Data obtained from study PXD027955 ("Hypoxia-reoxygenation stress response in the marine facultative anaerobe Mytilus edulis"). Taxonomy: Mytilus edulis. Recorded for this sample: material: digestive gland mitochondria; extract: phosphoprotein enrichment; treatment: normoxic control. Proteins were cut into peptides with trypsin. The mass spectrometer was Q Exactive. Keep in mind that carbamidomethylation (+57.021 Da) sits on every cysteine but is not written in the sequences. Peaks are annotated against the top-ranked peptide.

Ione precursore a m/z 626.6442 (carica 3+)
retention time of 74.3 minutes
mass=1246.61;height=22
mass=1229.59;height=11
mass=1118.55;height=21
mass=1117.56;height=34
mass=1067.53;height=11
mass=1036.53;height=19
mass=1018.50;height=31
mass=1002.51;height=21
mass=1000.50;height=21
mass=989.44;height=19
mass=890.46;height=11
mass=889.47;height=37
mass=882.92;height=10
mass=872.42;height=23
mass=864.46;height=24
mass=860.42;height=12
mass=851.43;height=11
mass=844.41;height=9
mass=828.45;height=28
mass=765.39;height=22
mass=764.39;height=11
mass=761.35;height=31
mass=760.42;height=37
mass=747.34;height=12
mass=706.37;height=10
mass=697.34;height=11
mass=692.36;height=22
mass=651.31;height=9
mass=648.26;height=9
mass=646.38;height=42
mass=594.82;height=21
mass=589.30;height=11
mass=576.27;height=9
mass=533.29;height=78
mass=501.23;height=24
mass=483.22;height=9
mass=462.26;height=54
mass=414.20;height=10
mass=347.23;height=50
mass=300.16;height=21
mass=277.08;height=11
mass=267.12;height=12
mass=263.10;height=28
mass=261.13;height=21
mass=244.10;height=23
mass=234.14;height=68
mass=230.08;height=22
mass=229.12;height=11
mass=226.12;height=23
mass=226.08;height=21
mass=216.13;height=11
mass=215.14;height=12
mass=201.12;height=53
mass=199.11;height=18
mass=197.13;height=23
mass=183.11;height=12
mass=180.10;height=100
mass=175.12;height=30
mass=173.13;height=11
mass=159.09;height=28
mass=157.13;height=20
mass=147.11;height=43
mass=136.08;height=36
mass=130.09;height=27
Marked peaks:
130.09: y1-NH3
147.11: y1
173.13: int(LS-CO)
183.11: int(LS-H2O)
197.13: b2-CH4SO
201.12: int(LS)
216.13: y2-H2O
229.12: int(EV)
234.14: y2
261.13: b2
277.08: int(M(+15.99)E)
300.16: int(LAD)
347.23: y3
414.20: int(NLAD)
462.26: y4
501.23: int(ENKE)
533.29: y5
646.38: y6
760.42: y7
761.35: b6
860.42: b7
882.92: y15 2+
889.47: y8
1000.50: y9-H2O
1018.50: y9
1117.56: y10
1229.59: y11-NH3
1246.61: y11
First choice: IM(+15.99)ENKEVEENLADLSK - 99%
Mods: oxidation on M2
Precursor mass error: +1.0 ppm
Explained intensity: 53%
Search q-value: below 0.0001
Organism: Mytilus edulis
Observed mass: 1876.911 Da
Order not shown by the fragments: E3-K5